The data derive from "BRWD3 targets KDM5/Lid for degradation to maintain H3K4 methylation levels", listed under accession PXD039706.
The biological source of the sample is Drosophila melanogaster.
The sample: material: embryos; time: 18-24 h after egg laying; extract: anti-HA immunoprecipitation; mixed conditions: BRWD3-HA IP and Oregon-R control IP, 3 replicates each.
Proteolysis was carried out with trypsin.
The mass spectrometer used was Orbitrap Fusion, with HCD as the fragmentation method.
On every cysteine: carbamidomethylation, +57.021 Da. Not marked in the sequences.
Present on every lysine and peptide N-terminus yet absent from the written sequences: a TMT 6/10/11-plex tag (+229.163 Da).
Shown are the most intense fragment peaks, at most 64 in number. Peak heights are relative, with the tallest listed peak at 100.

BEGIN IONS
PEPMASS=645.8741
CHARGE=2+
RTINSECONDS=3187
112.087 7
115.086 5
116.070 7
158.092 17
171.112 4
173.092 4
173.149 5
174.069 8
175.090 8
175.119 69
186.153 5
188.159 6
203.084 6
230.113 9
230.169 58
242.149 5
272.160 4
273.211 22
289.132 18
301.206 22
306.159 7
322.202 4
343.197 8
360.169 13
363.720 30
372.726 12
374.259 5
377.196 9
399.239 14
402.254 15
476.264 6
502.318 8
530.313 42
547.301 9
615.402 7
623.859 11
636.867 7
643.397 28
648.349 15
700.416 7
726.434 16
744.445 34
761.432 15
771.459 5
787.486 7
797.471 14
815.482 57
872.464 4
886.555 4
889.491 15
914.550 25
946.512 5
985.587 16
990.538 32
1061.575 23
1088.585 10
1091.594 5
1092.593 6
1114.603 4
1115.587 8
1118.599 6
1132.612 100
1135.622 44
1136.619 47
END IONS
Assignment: ATQLTAVAMR
Assignment confidence: secure, 99%
Modified residues: only the fixed ones
Chemical formula: C52[13C]4H100N15[15N]O16S
Monoisotopic mass: 1289.7328 Da
Precursor mass error: +0.6 ppm
Cleavages seen: 9 of 9
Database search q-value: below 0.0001
Residues whose order the peaks leave open: none
Ions assigned:
mz,ion
175.119,y1
306.159,y2
377.196,y3
476.264,y4
547.301,y5
648.349,y6
761.432,y7
889.491,y8
990.538,y9
301.206,b1
402.254,b2
530.313,b3
643.397,b4
744.445,b5
815.482,b6
914.550,b7
985.587,b8
158.092,y1-17
289.132,y2-17
360.169,y3-17
872.464,y8-17
726.434,b5-18
797.471,b6-18
273.211,a1
374.259,a2
502.318,a3
615.402,a4
787.486,a6
886.555,a7
636.867,precursor-18^2
171.112,int. AV
173.092,int. TA
175.090,int. AM-28
203.084,int. AM
230.113,int. TQ
242.149,int. QL
272.160,int. TAV
343.197,int. TQL
112.087,imm R-17
230.169,tag ion